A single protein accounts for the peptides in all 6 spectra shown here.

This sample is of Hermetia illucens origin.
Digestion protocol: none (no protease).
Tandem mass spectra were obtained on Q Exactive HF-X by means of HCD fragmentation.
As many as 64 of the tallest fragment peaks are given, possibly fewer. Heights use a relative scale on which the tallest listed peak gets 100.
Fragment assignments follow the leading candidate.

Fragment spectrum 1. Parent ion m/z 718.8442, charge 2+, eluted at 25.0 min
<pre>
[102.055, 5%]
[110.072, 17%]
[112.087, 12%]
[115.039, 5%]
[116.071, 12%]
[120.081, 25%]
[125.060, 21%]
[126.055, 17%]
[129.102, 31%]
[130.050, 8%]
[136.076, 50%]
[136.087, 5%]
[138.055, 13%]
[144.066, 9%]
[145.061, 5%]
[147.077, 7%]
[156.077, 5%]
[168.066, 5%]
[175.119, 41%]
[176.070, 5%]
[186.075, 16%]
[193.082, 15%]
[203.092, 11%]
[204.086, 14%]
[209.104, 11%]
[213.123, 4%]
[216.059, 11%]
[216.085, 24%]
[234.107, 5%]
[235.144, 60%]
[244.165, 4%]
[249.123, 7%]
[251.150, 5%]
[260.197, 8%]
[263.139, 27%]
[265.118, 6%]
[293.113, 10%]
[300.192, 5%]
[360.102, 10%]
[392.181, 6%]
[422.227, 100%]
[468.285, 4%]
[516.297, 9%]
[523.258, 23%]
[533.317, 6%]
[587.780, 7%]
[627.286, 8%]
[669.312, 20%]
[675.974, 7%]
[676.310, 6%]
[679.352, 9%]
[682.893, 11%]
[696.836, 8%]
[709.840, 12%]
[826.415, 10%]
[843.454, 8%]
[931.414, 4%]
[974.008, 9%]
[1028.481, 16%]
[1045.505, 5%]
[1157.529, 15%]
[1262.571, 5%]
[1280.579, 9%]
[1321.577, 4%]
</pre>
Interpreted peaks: 175.119 is y1+ | 533.317 is y4+ | 843.454 is y6+ | 422.227 is y6++ | 1045.505 is y8+ | 523.258 is y8++ | 587.780 is y9++ | 669.312 is y10++ | 263.139 is b2+ | 392.181 is b3+ | 1262.571 is b10+ | 679.352 is y5-NH3+ | 826.415 is y6-NH3+ | 1028.481 is y8-NH3+ | 1157.529 is y9-NH3+ | 235.144 is a2+ | 709.840 is precursor-H2O++ | 265.118 is internal YT | 293.113 is internal YE | 102.055 is immonium E | 112.087 is immonium R-NH3 | 120.081 is immonium F | 136.076 is immonium Y
Best hit: VYESDFYTTRR, 0.99

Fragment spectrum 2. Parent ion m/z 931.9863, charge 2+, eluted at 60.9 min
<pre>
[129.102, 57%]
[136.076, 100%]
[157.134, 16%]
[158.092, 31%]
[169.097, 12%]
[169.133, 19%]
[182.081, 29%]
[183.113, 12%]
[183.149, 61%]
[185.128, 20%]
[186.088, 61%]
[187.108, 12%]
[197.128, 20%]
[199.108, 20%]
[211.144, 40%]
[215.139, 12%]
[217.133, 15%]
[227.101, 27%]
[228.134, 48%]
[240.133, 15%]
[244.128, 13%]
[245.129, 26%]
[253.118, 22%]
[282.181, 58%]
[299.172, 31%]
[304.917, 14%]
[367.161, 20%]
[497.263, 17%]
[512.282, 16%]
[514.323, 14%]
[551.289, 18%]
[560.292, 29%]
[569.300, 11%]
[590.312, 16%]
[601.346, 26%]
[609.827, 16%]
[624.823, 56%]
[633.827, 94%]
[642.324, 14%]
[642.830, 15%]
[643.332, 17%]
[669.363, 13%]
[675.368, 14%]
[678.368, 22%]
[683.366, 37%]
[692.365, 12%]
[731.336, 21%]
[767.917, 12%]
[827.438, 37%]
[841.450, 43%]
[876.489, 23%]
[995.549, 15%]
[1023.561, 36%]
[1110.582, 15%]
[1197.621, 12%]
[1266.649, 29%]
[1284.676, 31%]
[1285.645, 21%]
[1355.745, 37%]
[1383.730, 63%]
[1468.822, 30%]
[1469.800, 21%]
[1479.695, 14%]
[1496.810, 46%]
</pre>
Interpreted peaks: 182.081 is y1+ | 253.118 is y2+ | 367.161 is y3+ | 245.129 is b2+ | 601.346 is b5+ | 827.438 is b7+ | 1023.561 is b9+ | 512.282 is b9++ | 1110.582 is b10+ | 1197.621 is b11+ | 1284.676 is b12+ | 642.830 is b12++ | 1383.730 is b13+ | 692.365 is b13++ | 1496.810 is b14+ | 841.450 is b16++ | 590.312 is b11-H2O++ | 1266.649 is b12-H2O+ | 633.827 is b12-H2O++ | 683.366 is b13-H2O++ | 217.133 is a2+ | 1468.822 is a14+ | 158.092 is internal NA-CO | 169.097 is internal VS-H2O | 169.133 is internal PV-CO | 186.088 is internal NA | 187.108 is internal VS | 197.128 is internal PV | 199.108 is internal PE-CO | 227.101 is internal PE | 228.134 is internal LN | 299.172 is internal LNA | 136.076 is immonium Y | 643.332 is b12++ 13C
Best hit: FPVTRPEPVSSSVLNAY, 0.99

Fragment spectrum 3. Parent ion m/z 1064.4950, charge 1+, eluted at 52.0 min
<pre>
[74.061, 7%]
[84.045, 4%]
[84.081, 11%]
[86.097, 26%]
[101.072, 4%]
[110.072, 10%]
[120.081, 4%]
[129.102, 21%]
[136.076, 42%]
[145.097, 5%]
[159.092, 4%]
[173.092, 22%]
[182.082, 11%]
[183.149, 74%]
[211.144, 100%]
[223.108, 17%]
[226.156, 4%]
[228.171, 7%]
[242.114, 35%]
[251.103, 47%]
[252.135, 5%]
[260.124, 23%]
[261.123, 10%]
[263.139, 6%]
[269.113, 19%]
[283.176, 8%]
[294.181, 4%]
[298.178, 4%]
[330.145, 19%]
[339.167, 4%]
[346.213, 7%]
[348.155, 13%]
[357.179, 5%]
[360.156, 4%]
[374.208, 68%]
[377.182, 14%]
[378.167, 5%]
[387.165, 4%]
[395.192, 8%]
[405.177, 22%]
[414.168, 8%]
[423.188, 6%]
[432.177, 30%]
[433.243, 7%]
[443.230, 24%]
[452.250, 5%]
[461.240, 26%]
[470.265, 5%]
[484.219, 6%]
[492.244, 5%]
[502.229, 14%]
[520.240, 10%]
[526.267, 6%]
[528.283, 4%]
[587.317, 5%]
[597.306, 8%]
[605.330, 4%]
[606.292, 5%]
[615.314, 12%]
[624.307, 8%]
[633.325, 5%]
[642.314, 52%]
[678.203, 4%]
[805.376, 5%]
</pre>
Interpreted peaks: 182.082 is y1+ | 269.113 is y2+ | 432.177 is y3+ | 642.314 is y5+ | 805.376 is y6+ | 173.092 is b2+ | 260.124 is b3+ | 423.188 is b4+ | 520.240 is b5+ | 633.325 is b6+ | 251.103 is y2-H2O+ | 414.168 is y3-H2O+ | 624.307 is y5-H2O+ | 405.177 is b4-H2O+ | 502.229 is b5-H2O+ | 615.314 is b6-H2O+ | 74.061 is a1+ | 145.097 is a2+ | 395.192 is a4+ | 492.244 is a5+ | 605.330 is a6+ | 330.145 is internal SYP-H2O | 348.155 is internal SYP | 374.208 is internal YPI | 461.240 is internal SYPI | 86.097 is immonium L/I | 136.076 is immonium Y
Best hit: TASYPIYSY, 0.99

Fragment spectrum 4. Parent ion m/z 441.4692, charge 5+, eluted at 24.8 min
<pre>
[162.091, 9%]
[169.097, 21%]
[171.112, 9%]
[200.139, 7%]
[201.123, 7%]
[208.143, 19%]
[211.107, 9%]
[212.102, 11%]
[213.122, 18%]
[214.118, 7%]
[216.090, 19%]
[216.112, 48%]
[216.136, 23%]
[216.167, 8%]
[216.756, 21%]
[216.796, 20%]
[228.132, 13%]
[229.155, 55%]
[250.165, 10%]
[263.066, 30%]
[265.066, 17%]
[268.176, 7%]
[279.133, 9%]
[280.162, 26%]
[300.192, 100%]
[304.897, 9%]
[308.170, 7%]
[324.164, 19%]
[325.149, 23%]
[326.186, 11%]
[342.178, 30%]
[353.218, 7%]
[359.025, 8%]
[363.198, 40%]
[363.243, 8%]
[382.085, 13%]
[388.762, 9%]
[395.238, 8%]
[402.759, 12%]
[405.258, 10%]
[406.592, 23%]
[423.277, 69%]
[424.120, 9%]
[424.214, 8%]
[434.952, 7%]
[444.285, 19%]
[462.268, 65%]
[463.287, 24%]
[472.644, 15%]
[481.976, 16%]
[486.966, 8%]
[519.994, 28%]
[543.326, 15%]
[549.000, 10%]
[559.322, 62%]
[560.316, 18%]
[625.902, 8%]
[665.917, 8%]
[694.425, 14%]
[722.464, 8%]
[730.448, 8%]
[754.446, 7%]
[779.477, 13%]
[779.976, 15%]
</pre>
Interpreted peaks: 363.198 is y3+ | 462.268 is y4+ | 559.322 is y5+ | 280.162 is y5++ | 171.112 is b2+ | 308.170 is b3+ | 402.759 is b7++ | 406.592 is b11+++ | 665.917 is b12++ | 444.285 is b12+++ | 722.464 is b13++ | 481.976 is b13+++ | 779.477 is b14++ | 519.994 is b14+++ | 549.000 is b15+++ | 779.976 is b14++ 13C
Best hit: VAHKRLVVGTRIINSPVRST, 0.99

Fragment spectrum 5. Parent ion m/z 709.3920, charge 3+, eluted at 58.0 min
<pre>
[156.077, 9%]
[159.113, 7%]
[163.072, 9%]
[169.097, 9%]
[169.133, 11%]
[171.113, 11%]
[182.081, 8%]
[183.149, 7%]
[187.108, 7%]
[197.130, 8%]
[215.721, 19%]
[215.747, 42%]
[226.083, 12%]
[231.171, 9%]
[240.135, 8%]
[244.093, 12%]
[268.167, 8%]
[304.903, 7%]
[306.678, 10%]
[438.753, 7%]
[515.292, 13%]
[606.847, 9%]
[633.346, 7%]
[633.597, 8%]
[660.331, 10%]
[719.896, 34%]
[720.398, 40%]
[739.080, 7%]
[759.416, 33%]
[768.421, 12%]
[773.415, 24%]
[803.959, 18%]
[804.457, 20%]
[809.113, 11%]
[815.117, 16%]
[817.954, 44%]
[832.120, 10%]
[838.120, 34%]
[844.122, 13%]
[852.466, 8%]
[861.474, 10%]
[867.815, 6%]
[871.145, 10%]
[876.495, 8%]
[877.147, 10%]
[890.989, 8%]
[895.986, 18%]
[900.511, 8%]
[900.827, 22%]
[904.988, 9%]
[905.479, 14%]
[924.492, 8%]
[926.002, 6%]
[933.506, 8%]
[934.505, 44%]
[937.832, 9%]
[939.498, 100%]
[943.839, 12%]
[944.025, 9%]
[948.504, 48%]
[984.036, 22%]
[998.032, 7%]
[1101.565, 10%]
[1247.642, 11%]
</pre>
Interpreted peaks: 231.171 is y2+ | 515.292 is b5+ | 306.678 is b6++ | 759.416 is b7+ | 606.847 is b11++ | 719.896 is b13++ | 768.421 is b14++ | 817.954 is b15++ | 861.474 is b16++ | 904.988 is b17++ | 948.504 is b18++ | 998.032 is b19++ | 852.466 is b16-H2O++ | 895.986 is b17-H2O++ | 939.498 is b18-H2O++ | 720.398 is b13++ 13C
Best hit: ARSVTPFPVTRPEPVSSSVL, 0.99

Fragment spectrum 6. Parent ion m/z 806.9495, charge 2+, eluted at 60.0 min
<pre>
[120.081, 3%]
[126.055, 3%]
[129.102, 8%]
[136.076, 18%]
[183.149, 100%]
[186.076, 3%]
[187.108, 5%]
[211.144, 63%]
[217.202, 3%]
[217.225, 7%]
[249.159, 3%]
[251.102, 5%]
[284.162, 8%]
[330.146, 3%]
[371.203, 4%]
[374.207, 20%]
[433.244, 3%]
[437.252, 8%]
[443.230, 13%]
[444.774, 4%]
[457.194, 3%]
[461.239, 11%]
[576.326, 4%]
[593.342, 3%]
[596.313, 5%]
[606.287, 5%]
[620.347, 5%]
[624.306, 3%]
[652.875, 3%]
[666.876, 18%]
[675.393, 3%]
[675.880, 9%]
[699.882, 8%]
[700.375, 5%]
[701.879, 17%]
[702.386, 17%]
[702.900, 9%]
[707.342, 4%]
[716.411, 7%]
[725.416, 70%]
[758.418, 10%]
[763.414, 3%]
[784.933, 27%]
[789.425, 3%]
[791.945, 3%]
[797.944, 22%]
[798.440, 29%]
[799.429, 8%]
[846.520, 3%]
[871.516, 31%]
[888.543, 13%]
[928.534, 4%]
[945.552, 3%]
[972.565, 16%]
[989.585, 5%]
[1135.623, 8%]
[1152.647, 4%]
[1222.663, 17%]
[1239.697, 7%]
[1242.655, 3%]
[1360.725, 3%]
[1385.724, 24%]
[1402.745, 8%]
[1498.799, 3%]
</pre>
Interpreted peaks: 437.252 is y3+ | 888.543 is y7+ | 444.774 is y7++ | 989.585 is y8+ | 1152.647 is y9+ | 1239.697 is y10+ | 620.347 is y10++ | 1402.745 is y11+ | 701.879 is y11++ | 758.418 is y12++ | 211.144 is b2+ | 374.207 is b3+ | 461.239 is b4+ | 624.306 is b5+ | 666.876 is b11++ | 716.411 is b12++ | 576.326 is y4-NH3+ | 675.393 is y5-NH3+ | 871.516 is y7-NH3+ | 972.565 is y8-NH3+ | 1135.623 is y9-NH3+ | 1222.663 is y10-NH3+ | 1385.724 is y11-NH3+ | 1498.799 is y12-NH3+ | 443.230 is b4-H2O+ | 606.287 is b5-H2O+ | 707.342 is b6-H2O+ | 183.149 is a2+ | 433.244 is a4+ | 797.944 is precursor-H2O++ | 798.440 is precursor-NH3++ | 251.102 is internal YS | 136.076 is immonium Y | 702.386 is y11++ 13C
Best hit: PIYSYTPVVRRVY, 0.99

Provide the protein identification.
Uncharacterized protein (HERILL_LOCUS12711, A0A7R8YYK9).

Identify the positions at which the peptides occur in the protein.
VYESDFYTTRR (2-12), PIYSYTPVVRRVY (144-156), TASYPIYSY (157-165), VAHKRLVVGTRIINSPVRST (171-190), ARSVTPFPVTRPEPVSSSVL (320-339), FPVTRPEPVSSSVLNAY (326-342).

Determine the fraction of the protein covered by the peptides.
They cover 76 of 754 residues (10%).